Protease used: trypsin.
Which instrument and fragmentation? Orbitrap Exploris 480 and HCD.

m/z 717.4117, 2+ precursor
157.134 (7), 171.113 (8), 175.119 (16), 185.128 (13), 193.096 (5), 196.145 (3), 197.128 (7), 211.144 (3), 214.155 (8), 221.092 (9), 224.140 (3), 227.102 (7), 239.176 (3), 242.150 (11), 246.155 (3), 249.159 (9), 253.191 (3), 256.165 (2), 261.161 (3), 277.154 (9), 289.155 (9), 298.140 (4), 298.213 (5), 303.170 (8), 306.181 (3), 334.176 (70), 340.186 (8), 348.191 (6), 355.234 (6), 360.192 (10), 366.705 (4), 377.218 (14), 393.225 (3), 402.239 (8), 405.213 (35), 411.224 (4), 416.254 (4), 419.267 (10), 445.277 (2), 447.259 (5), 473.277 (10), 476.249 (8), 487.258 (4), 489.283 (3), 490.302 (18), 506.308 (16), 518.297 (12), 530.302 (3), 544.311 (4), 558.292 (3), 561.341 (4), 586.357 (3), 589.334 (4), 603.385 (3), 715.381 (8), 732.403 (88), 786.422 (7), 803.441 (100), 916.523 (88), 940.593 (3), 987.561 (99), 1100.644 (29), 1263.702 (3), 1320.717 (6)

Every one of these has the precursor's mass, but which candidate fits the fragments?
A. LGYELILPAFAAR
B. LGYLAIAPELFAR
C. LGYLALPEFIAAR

Answer: B

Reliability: 99%
Fragment ions: 175.12 = y1; 246.16 = y2; 393.23 = y3; 506.31 = y4; 732.40 = y6; 366.71 = y6^2; 803.44 = y7; 916.52 = y8; 987.56 = y9; 1100.64 = y10; 1263.70 = y11; 171.11 = b2; 334.18 = b3; 447.26 = b4; 518.30 = b5; 489.28 = y4-NH3; 715.38 = y6-NH3; 306.18 = a3; 419.27 = a4; 490.30 = a5; 157.13 = internal-LA-CO; 185.13 = internal-LA; 193.10 = internal-GY-CO; 221.09 = internal-GY; 227.10 = internal-PE; 249.16 = internal-YL-CO; 256.17 = internal-AIA; 261.16 = internal-LF; 277.15 = internal-YL; 298.14 = internal-APE; 298.21 = internal-LAI; 340.19 = internal-PEL; 348.19 = internal-YLA; 405.21 = internal-GYLA; 411.22 = internal-IAPE; 487.26 = internal-PELF; 558.29 = internal-PELFA